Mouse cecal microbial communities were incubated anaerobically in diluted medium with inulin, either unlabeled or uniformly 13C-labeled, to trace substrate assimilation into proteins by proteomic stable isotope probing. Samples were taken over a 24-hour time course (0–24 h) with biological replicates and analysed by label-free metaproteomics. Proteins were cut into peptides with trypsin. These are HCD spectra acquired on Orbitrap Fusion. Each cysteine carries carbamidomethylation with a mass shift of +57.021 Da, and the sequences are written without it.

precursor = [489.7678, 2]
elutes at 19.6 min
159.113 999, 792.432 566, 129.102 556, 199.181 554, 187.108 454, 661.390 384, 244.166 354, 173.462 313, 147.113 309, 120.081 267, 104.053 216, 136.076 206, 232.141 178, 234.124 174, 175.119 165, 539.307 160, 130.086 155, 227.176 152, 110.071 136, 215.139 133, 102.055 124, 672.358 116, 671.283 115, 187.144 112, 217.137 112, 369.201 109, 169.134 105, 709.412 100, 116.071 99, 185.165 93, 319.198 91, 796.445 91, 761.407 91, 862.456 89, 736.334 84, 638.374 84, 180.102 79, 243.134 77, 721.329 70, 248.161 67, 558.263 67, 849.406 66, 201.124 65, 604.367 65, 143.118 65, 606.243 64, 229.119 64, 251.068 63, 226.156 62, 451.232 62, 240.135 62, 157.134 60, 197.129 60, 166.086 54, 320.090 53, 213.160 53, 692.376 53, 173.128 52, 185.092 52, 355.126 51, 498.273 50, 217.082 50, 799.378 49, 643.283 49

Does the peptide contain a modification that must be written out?
No modifications to list.

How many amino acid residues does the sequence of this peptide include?
Peptide length = 10 residues.

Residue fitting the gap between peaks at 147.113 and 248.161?
For a gap of 101.048, the match is threonine (T), with residue mass 101.048.

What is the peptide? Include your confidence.
SVMGATLATK, 99%

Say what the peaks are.
y(1) 147.113; y(2) 248.161; y(3) 319.198; y(6) 604.367; y(7) 661.390; y(8) 792.432; b(2) 187.108; y(1)-H2O 129.102; y(1)-NH3 130.086; a(2) 159.113; immonium M 104.053

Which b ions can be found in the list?
b2.

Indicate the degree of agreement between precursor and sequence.
Computed m/z 489.7681, giving -0.5 ppm error.

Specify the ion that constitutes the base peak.
For m/z 159.113, the assignment is a(2): the first 2 residues (SV), charge 1+, minus CO.